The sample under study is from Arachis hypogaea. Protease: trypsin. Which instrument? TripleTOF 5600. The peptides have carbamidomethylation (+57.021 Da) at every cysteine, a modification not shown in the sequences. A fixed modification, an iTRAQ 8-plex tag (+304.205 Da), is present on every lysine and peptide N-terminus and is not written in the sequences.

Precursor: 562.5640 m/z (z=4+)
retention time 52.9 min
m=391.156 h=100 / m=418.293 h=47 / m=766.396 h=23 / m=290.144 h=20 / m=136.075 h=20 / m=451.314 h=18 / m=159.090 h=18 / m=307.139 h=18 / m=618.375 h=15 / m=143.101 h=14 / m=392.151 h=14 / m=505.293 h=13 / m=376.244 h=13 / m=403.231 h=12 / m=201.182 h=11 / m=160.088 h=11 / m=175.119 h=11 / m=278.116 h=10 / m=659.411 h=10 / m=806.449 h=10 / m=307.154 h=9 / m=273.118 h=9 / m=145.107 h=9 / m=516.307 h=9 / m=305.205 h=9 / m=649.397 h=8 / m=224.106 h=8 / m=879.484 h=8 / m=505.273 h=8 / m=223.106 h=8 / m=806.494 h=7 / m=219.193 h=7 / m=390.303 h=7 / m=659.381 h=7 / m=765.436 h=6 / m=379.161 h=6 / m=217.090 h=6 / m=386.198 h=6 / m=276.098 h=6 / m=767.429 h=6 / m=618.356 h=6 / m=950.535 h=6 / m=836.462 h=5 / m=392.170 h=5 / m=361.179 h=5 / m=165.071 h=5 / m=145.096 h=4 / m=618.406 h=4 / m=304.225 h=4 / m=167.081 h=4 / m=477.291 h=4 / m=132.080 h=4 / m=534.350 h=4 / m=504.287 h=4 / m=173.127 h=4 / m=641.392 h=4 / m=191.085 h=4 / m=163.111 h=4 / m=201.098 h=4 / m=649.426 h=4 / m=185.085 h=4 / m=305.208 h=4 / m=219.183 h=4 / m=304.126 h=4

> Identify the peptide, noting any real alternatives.
AELFANYVSIWPTK
How sure: very high
Could also be: n/a

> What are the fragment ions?
- Imm-Y, 136.075
- Imm-W, 159.090
- b1, 376.244
- y1, 451.314
- a2, 477.291
- b2, 505.293
- y2-H2O, 534.350
- b3, 618.375
- y3, 649.426
- b4, 765.436
- y11-H2O²⁺, 806.449
- b6, 950.535

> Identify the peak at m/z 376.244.
m/z 376.244, ion b1, the first residue (A), charge 1+.

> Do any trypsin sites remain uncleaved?
It has none.

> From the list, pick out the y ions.
y1 and y3.